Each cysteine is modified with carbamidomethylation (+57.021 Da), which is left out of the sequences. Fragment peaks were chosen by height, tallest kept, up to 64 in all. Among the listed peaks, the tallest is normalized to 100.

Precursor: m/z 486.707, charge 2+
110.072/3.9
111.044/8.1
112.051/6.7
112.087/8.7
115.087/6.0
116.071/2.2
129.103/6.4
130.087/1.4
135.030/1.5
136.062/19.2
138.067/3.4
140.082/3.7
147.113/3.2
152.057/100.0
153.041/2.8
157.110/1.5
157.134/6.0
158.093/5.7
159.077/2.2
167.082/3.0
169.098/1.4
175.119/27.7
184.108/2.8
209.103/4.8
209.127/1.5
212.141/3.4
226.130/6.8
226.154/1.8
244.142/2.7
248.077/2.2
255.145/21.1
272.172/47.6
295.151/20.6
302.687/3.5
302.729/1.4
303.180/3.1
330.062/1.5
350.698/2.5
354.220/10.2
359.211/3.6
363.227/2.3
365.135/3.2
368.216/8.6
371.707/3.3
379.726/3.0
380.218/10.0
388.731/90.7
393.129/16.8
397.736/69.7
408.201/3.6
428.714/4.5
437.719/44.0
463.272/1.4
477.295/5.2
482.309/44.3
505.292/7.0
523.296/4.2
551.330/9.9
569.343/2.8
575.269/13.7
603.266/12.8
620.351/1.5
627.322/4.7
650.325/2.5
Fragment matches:
m/z 112.09: imm. R-NH3
m/z 157.11: y1-H2O
m/z 158.09: y1-NH3
m/z 175.12: y1
m/z 226.13: b2-H3PO4
m/z 255.15: y2-NH3
m/z 272.17: y2
m/z 354.22: y6-H3PO4²⁺
m/z 393.13: b3-H3PO4
m/z 437.72: p-H3PO4²⁺
m/z 482.31: y4
m/z 551.33: y5-H3PO4
m/z 603.27: b5-H3PO4
Possible peptides:
- S(ph)RS(ph)PLPR - 99%
Modifications: phosphorylation on S1 and phosphorylation on S3; Molecular formula: C34H63N13O16P2; Calculated monoisotopic mass: 971.3991 Da; Bond coverage: 3 of 6; From protein: RRM domain-containing protein (NCU07421, Q7S1F3); Organism: Neurospora crassa; Neutral mass: 971.399 Da; Order not fixed by the main ion series: S1-S3, P4-L5

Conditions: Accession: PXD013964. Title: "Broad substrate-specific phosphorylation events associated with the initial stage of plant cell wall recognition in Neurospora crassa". The analysed material came from Neurospora crassa. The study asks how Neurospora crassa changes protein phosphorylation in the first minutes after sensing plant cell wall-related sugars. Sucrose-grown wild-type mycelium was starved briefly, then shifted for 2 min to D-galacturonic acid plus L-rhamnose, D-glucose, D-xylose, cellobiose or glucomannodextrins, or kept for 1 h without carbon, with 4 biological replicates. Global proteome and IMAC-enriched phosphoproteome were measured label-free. Experimental condition: strain: FGSC 2489; genotype: wild type; medium: Vogel's salts, pre-grown on 2% sucrose; treatment: D-xylose; dose: 2 mM; time: 2 minute; extract: IMAC phosphopeptide enrichment. Proteolytic enzyme: trypsin. The spectra were recorded on Q Exactive.